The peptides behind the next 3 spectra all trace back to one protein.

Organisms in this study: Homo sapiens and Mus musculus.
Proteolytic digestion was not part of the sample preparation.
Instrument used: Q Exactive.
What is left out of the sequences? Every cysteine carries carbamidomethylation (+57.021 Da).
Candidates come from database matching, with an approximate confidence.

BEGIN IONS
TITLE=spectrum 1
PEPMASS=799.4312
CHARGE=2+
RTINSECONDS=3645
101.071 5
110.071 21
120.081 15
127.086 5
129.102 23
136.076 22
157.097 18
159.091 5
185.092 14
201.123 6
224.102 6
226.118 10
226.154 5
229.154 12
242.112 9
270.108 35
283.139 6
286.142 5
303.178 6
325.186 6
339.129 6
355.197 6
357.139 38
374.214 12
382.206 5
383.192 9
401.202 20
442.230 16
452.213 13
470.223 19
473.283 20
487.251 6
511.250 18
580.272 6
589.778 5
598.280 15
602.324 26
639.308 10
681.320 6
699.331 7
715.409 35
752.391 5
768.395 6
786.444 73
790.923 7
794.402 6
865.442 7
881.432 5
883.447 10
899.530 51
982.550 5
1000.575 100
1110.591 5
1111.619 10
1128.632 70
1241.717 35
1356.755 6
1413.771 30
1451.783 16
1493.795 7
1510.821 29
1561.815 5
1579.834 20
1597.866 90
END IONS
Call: SPGDLQTLALEVARQ, probability 99%
Ion assignments: 101.071 (Q immonium), 157.097 (a2), 185.092 (b2), 224.102 (b3-H2O), 242.112 (b3), 270.108 (int(PGD)), 286.142 (int(GDL)), 303.178 (y2), 339.129 (b4-H2O), 357.139 (b4), 374.214 (y3), 383.192 (int(PGDL)), 442.230 (a5), 452.213 (b5-H2O), 470.223 (b5), 473.283 (y4), 511.250 (int(PGDLQ)), 580.272 (b6-H2O), 598.280 (b6), 602.324 (y5), 681.320 (b7-H2O), 699.331 (b7), 715.409 (y6), 786.444 (y7), 790.923 (prec-NH3^2+), 794.402 (b8-H2O), 865.442 (b9-H2O), 883.447 (b9), 899.530 (y8), 1000.575 (y9), 1111.619 (y10-NH3), 1128.632 (y10), 1241.717 (y11), 1356.755 (y12), 1413.771 (y13), 1451.783 (b14), 1493.795 (y14-NH3), 1510.821 (y14)

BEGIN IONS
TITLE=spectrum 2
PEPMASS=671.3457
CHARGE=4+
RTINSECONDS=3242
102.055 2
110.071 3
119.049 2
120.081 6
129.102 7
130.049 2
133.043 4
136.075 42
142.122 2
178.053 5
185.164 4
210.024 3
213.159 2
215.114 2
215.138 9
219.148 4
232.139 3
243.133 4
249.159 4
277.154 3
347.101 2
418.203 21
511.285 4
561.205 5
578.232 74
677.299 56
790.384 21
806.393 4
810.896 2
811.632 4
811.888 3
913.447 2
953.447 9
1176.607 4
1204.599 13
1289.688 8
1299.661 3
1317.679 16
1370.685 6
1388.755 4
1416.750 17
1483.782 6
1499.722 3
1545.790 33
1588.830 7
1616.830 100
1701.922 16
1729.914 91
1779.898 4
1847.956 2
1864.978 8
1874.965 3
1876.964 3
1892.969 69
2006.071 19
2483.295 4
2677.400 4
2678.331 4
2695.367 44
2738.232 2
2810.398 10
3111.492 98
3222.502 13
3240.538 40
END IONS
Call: FVKQHLCGPHLVEALYLVCGERG, probability 99%
Ion assignments: 102.055 (E immonium), 110.071 (H immonium), 120.081 (F immonium), 133.043 (C(cam) immonium), 136.075 (Y immonium), 185.164 (int(LV-CO)), 213.159 (int(LV)), 215.114 (y2-NH3), 219.148 (a2), 232.139 (y2), 249.159 (int(LY-CO)), 277.154 (int(LY)), 347.101 (int(CGE)), 418.203 (y4), 561.205 (y5-NH3), 578.232 (y5), 677.299 (y6), 790.384 (y7), 953.447 (y8), 1176.607 (a10), 1204.599 (b10), 1289.688 (a11), 1299.661 (b11-H2O), 1317.679 (b11), 1388.755 (a12), 1416.750 (b12), 1545.790 (b13), 1588.830 (a14), 1616.830 (b14), 1701.922 (a15), 1729.914 (b15), 1864.978 (a16), 1874.965 (b16-H2O), 1892.969 (b16), 2006.071 (b17)

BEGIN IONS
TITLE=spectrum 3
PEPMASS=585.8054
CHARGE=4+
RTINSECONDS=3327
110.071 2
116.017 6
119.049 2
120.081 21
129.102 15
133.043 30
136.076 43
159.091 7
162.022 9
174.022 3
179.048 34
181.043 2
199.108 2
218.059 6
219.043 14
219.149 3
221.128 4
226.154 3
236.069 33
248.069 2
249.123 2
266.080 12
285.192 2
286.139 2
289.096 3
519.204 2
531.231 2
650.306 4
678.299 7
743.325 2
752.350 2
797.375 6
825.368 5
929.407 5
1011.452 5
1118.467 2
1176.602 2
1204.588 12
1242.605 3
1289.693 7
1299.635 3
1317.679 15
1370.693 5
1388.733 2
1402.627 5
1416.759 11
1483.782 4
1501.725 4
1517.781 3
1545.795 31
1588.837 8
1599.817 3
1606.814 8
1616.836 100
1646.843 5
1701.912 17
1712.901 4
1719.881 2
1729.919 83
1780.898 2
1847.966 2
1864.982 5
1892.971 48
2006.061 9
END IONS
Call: FVKQHLCGPHLVEALYLVCG, probability 99%
Ion assignments: 110.071 (H immonium), 120.081 (F immonium), 133.043 (C(cam) immonium), 136.076 (Y immonium), 218.059 (y2-H2O), 219.149 (a2), 236.069 (y2), 1176.602 (a10), 1204.588 (b10), 1289.693 (a11), 1317.679 (b11), 1370.693 (y12), 1416.759 (b12), 1545.795 (b13), 1588.837 (a14), 1599.817 (b14-NH3), 1616.836 (b14), 1701.912 (a15), 1712.901 (b15-NH3), 1729.919 (b15), 1864.982 (a16), 1892.971 (b16), 2006.061 (b17)
Likely co-fragmented peptide: AGCKNFFWKTFTSC [z=3] - 179.048 (y1), 266.080 (y2), 289.096 (b3), 531.231 (b5), 678.299 (b6), 825.368 (b7), 1011.452 (b8)

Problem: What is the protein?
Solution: Insulin-1 (Ins1, P01325, Mus musculus).

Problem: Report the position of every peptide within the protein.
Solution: FVKQHLCGPHLVEALYLVCG (25-44), FVKQHLCGPHLVEALYLVCGERG (25-47), SPGDLQTLALEVARQ (71-85).

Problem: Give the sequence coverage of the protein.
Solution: 38 of 108 amino acid residues (35%).